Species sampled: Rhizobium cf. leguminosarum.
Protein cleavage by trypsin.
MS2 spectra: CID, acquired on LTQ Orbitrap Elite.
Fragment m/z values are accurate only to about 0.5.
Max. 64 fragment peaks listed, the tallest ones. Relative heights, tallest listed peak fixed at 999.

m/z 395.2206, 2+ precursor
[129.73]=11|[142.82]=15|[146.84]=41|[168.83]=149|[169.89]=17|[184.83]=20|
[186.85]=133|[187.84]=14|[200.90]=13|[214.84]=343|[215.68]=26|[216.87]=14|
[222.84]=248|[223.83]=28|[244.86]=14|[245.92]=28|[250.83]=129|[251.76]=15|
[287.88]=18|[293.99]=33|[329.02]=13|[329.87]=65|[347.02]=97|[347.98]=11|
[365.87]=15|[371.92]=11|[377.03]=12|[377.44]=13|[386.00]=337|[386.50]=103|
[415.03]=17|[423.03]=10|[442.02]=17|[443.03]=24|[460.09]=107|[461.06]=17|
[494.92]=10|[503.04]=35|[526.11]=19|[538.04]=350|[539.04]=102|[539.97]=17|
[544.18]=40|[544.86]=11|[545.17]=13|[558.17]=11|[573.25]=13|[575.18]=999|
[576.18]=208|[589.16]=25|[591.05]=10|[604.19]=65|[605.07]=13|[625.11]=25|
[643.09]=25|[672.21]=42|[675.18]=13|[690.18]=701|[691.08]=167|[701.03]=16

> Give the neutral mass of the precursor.
It is 788.427 Da, since (m/z − 1.00728) × 2 gives that value.

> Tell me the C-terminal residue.
Lysine, symbol K.

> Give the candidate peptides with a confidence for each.
VDDLTVK
Posterior probability: 99%

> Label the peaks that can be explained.
146.84 (y1) | 186.85 (a2) | 214.84 (b2) | 245.92 (y2) | 329.87 (b3) | 347.02 (y3) | 386.00 (precursor-H2O^2+) | 443.03 (b4) | 460.09 (y4) | 461.06 (y4 M+1) | 544.18 (b5) | 575.18 (y5) | 576.18 (y5 M+1) | 625.11 (b6-H2O) | 643.09 (b6) | 672.21 (y6-H2O) | 690.18 (y6) | 691.08 (y6 M+1)

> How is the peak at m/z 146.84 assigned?
That's y1 at m/z 146.84, in other words the last residue (K), charge 1+.